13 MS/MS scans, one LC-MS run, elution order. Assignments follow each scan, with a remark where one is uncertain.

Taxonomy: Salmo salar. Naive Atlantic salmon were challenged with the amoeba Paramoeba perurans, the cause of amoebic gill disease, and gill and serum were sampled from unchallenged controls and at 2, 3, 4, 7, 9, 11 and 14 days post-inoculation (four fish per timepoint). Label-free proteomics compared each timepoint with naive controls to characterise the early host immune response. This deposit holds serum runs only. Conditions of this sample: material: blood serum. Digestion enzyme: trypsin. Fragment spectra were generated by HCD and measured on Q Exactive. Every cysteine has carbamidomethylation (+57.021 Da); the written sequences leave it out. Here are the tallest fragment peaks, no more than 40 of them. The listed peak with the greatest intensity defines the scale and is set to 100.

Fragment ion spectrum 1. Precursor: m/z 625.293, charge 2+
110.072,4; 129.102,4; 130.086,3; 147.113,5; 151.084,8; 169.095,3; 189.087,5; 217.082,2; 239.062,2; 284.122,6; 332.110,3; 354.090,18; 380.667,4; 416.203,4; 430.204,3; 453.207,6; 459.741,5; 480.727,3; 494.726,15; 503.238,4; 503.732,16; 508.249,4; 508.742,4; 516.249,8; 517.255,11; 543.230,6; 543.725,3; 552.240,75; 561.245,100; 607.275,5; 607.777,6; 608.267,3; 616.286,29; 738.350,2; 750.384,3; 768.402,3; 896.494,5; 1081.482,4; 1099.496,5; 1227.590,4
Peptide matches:
1. SEDLHRVEDK plus a sodium ion in place of a proton (+21.982 Da), site not determined, probability 90%
Assignments: y(1) at 147.11, y(2) at 284.12, y(7)^2 at 459.74, y(8)^2 at 517.26, b(2) at 217.08, b(3) at 332.11, b(6) at 738.35, b(9)^2 at 552.24, y(1)-H2O at 129.10, y(1)-NH3 at 130.09, y(8)-H2O^2 at 508.25, y(8)-NH3^2 at 508.74, b(9)-H2O^2 at 543.23, b(9)-NH3^2 at 543.73, a(2) at 189.09, p-H2O^2 at 616.29, immonium H at 110.07

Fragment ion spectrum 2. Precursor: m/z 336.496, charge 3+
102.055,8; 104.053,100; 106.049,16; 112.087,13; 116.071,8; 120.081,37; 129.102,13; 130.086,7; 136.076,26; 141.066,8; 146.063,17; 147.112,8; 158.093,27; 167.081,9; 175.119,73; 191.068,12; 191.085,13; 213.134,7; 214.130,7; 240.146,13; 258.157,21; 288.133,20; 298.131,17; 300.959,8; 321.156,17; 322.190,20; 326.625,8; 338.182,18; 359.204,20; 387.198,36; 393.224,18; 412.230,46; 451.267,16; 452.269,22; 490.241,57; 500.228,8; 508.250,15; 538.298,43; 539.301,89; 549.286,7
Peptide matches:
1. RTEMD[Dehydrated]AFR, probability 75%
2. another sequence or form, probability 25%
Assignments: y(1) at 175.12, y(2) at 322.19, y(3) at 393.22, y(4) at 490.24, b(2) at 258.16, b(3) at 387.20, y(1)-NH3 at 158.09, b(2)-H2O at 240.15, b(4)-H2O at 500.23, a(3) at 359.20, immonium E at 102.06, immonium M at 104.05, immonium R-NH3 at 112.09, immonium F at 120.08

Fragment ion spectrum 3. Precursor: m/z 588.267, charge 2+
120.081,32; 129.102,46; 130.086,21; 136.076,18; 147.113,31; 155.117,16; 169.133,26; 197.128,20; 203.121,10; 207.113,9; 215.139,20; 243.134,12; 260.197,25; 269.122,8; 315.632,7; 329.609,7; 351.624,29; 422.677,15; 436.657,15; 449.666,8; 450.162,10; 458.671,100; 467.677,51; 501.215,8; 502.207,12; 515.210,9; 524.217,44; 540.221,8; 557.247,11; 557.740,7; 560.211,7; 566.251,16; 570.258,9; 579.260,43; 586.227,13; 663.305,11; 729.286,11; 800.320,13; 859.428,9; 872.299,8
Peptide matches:
1. GQTVYDVDLK with a calcium ion in place of two protons (+37.947 Da); the site is not settled, probability 35%
2. another sequence or form, probability 65%
Assignments: y(1) at 147.11, y(2) at 260.20, y(1)-H2O at 129.10, y(1)-NH3 at 130.09, b(3)-H2O at 269.12, p-H2O^2 at 579.26, immonium Y at 136.08

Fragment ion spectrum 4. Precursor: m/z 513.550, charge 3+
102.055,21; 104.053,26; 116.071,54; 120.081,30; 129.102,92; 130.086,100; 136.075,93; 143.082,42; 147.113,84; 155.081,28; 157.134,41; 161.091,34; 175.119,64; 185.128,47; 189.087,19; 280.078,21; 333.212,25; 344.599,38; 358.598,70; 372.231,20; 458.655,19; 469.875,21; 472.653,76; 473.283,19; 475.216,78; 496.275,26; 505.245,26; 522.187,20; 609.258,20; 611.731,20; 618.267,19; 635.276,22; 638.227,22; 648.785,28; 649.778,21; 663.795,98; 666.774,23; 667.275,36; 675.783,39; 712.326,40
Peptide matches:
1. STDNMEVEVYSVK, carrying a calcium ion in place of two protons (+37.947 Da) at an undetermined site, probability 40%
2. another sequence or form, probability 60%
Assignments: y(1) at 147.11, y(3) at 333.21, y(4) at 496.28, y(10)^2 at 618.27, y(11)^2 at 675.78, b(2) at 189.09, y(1)-H2O at 129.10, y(1)-NH3 at 130.09, y(10)-H2O^2 at 609.26, y(11)-H2O^2 at 666.77, a(2) at 161.09, immonium E at 102.06, immonium M at 104.05, immonium Y at 136.08, y(11)-H2O^2 13C at 667.28

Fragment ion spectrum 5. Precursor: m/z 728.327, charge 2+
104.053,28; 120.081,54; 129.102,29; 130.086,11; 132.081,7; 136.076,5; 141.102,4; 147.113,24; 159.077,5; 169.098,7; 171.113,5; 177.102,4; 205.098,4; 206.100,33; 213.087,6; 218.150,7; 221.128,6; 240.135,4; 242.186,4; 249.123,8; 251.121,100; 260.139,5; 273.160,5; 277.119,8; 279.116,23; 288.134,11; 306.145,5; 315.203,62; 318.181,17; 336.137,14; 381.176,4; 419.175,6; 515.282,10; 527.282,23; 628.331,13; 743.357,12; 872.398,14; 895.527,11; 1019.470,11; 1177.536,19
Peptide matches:
1. MFGTFEDTPDPAK, probability 99%
PTMs: none; Molecular formula: C65H94N14O22S; Intensity explained: 83%; Order not fixed by the main ion series: M1-F2, P9-D10
Assignments: y(1) at 147.11, y(2) at 218.15, y(3) at 315.20, y(5) at 527.28, y(6) at 628.33, y(7) at 743.36, y(8) at 872.40, y(9) at 1019.47, y(11) at 1177.54, b(2) at 279.12, b(3) at 336.14, y(1)-H2O at 129.10, y(1)-NH3 at 130.09, b(4)-H2O at 419.18, a(2) at 251.12, int PA-CO at 141.10, int GT at 159.08, int PA at 169.10, int FG-CO at 177.10, int FG at 205.10, int PD at 213.09, int TF-CO at 221.13, int TF at 249.12, int FE at 277.12, int FGT-H2O at 288.13, int FGT at 306.15, int PDPA at 381.18, immonium M at 104.05, immonium F at 120.08

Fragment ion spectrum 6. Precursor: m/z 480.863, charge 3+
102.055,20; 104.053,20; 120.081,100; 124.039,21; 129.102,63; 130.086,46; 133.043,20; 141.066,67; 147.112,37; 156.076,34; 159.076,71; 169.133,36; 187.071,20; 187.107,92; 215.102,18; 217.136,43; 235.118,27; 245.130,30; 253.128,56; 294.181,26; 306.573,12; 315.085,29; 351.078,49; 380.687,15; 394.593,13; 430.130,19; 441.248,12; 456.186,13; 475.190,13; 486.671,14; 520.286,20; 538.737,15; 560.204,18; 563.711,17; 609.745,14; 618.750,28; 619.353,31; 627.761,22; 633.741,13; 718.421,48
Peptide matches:
1. GECNSDSVLFFK with a calcium ion in place of two protons (+37.947 Da) (unlocalised), probability 40%
2. another sequence or form, probability 60%
Assignments: y(1) at 147.11, y(2) at 294.18, y(3) at 441.25, y(10)^2 at 627.76, b(2) at 187.07, y(1)-H2O at 129.10, y(1)-NH3 at 130.09, y(9)-H2O^2 at 538.74, y(10)-H2O^2 at 618.75, a(2) at 159.08, p-NH3^3 at 475.19, immonium E at 102.06, immonium F at 120.08, immonium C(cam) at 133.04

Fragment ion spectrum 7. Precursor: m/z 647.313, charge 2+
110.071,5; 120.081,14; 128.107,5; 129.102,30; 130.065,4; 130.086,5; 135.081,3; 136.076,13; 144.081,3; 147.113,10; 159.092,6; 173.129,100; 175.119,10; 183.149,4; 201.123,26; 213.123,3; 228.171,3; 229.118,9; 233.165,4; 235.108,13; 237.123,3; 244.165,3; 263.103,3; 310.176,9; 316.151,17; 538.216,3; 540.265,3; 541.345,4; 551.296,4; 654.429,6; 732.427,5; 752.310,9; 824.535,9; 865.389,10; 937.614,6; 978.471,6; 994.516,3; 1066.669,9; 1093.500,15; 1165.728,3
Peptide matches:
1. SIDLLD[Dehydrated]DTEYK, probability 45%
2. SIDLLDD[Dehydrated]TEYK, probability 45%
Assignments for the first candidate: y(1) at 147.11, y(2) at 310.18, y(4) at 540.27, y(6) at 752.31, y(7) at 865.39, y(8) at 978.47, y(9) at 1093.50, b(2) at 201.12, b(3) at 316.15, y(1)-H2O at 129.10, y(1)-NH3 at 130.09, a(2) at 173.13, int ID at 229.12, immonium Y at 136.08

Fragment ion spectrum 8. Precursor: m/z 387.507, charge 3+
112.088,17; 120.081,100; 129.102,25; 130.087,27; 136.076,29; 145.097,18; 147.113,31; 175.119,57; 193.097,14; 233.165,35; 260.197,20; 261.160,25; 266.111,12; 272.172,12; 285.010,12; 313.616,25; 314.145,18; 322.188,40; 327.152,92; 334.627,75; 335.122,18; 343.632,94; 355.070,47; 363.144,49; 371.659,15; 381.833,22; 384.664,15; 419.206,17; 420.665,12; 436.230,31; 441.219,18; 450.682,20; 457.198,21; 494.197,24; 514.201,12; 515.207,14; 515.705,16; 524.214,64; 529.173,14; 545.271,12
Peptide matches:
1. LFVDPDNFR and a calcium ion in place of two protons (+37.947 Da), position not fixed by the fragments, probability 90%
Organism: Salmo salar
Assignments: y(1) at 175.12, y(2) at 322.19, y(3) at 436.23, y(5)^2 at 343.63, y(7)^2 at 450.68, y(8)^2 at 524.21, b(2) at 261.16, y(3)-NH3 at 419.21, y(5)-H2O^2 at 334.63, y(5)-NH3^2 at 335.12, y(8)-H2O^2 at 515.21, y(8)-NH3^2 at 515.71, a(2) at 233.17, p-NH3^3 at 381.83, immonium R-NH3 at 112.09, immonium F at 120.08

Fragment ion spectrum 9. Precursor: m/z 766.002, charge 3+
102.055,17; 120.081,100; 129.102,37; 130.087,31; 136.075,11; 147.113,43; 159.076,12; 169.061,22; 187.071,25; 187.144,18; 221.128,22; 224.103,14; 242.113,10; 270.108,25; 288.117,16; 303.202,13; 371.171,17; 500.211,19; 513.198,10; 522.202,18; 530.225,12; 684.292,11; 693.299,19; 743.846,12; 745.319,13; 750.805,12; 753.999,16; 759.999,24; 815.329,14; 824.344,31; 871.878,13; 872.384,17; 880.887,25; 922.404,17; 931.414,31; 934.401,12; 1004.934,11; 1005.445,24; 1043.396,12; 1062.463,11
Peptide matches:
1. EGTFTLFDKVDAGMCGPEGVK, carrying a calcium ion in place of two protons (+37.947 Da) at an undetermined site, probability 90%
Organism: Salmo salar
Assignments: y(1) at 147.11, y(3) at 303.20, y(9) at 934.40, y(10) at 1005.45, y(13)^2 at 693.30, y(14)^2 at 750.81, y(15)^2 at 824.34, y(16)^2 at 880.89, y(17)^2 at 931.41, y(18)^2 at 1004.93, b(2) at 187.07, b(3) at 288.12, y(1)-H2O at 129.10, y(1)-NH3 at 130.09, y(13)-H2O^2 at 684.29, y(15)-H2O^2 at 815.33, y(16)-H2O^2 at 871.88, y(16)-NH3^2 at 872.38, y(17)-H2O^2 at 922.40, b(2)-H2O at 169.06, b(3)-H2O at 270.11, a(1) at 102.06, a(2) at 159.08, p-H2O^3 at 760.00, immonium F at 120.08

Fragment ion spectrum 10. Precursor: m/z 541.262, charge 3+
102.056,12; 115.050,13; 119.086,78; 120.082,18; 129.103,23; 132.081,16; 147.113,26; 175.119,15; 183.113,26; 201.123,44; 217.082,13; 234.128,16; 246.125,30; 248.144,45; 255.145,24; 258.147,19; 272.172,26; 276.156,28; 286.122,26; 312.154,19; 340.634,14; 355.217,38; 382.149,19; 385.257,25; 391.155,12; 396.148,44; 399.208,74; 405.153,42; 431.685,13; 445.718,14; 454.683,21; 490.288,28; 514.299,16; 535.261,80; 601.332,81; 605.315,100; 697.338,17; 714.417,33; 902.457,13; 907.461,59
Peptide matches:
1. EVENAVEVISEIPR and a calcium ion in place of two protons (+37.947 Da), position not fixed by the fragments, probability 90%
Organism: Salmo salar
Assignments: y(1) at 175.12, y(2) at 272.17, y(3) at 385.26, y(4) at 514.30, y(5) at 601.33, y(6) at 714.42, y(12)^2 at 697.34, y(2)-NH3 at 255.15, a(1) at 102.06, a(2) at 201.12, p-H2O^3 at 535.26

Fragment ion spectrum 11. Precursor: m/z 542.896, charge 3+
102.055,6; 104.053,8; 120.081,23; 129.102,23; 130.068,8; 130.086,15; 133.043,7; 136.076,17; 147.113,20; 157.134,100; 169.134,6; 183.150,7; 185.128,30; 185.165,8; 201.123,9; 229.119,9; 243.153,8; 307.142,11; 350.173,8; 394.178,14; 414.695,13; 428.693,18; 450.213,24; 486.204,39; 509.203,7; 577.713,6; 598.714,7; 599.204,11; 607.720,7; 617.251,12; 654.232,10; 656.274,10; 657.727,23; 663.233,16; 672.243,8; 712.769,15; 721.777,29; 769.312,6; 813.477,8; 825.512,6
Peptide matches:
1. ALVEYLEDFDSCK with a potassium ion in place of a proton (+37.956 Da); the site is not settled, probability 90%
Organism: Salmo salar
Assignments: y(1) at 147.11, y(2) at 307.14, y(3) at 394.18, y(4) at 509.20, y(5) at 656.27, y(9)^2 at 607.72, y(10)^2 at 672.24, y(11)^2 at 721.78, b(2) at 185.13, y(1)-H2O at 129.10, y(1)-NH3 at 130.09, y(9)-H2O^2 at 598.71, y(9)-NH3^2 at 599.20, y(10)-H2O^2 at 663.23, y(11)-H2O^2 at 712.77, y(12)-H2O^2 at 769.31, a(2) at 157.13, int VE-CO at 201.12, int VE at 229.12, immonium E at 102.06, immonium F at 120.08, immonium C(cam) at 133.04, immonium Y at 136.08

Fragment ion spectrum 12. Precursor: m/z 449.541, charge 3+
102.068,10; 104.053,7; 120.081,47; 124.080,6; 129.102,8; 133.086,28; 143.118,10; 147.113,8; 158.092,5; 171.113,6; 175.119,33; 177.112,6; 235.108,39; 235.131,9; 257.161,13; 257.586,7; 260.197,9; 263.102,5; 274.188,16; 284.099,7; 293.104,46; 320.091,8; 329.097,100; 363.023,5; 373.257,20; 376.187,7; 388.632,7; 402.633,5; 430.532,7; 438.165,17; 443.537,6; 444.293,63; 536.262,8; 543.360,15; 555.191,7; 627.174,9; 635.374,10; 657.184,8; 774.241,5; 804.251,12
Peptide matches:
1. GSMVEDFVAVVR and a calcium ion in place of two protons (+37.947 Da), position not fixed by the fragments, probability 90%
Organism: Salmo salar
Assignments: y(1) at 175.12, y(2) at 274.19, y(3) at 373.26, y(4) at 444.29, y(5) at 543.36, y(9)^2 at 536.26, y(11)^3 at 430.53, b(6) at 657.18, b(7) at 804.25, y(1)-NH3 at 158.09, y(2)-NH3 at 257.16, p-H2O^3 at 443.54, immonium M at 104.05, immonium F at 120.08

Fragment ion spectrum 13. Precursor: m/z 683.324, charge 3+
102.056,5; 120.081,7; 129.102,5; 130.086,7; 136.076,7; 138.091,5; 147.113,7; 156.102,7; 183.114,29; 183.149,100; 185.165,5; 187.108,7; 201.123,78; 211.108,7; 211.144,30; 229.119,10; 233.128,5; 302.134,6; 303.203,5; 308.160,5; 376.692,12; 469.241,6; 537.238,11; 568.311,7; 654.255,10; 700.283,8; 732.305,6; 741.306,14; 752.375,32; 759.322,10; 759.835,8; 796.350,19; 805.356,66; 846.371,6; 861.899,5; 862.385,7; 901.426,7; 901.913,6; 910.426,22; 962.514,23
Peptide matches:
1. EVPLPIAGIEAGMCGPDGVK + a potassium ion in place of a proton (+37.956 Da) (site open), probability 40%
2. another sequence or form, probability 60%
Assignments: y(1) at 147.11, y(3) at 303.20, y(14)^2 at 700.28, y(16)^2 at 805.36, y(17)^2 at 861.90, y(18)^2 at 910.43, b(2) at 229.12, y(1)-H2O at 129.10, y(1)-NH3 at 130.09, y(16)-H2O^2 at 796.35, y(18)-H2O^2 at 901.43, y(18)-NH3^2 at 901.91, b(2)-H2O at 211.11, b(3)-H2O at 308.16, a(1) at 102.06, a(2) at 201.12, int PL-CO at 183.15, int PL at 211.14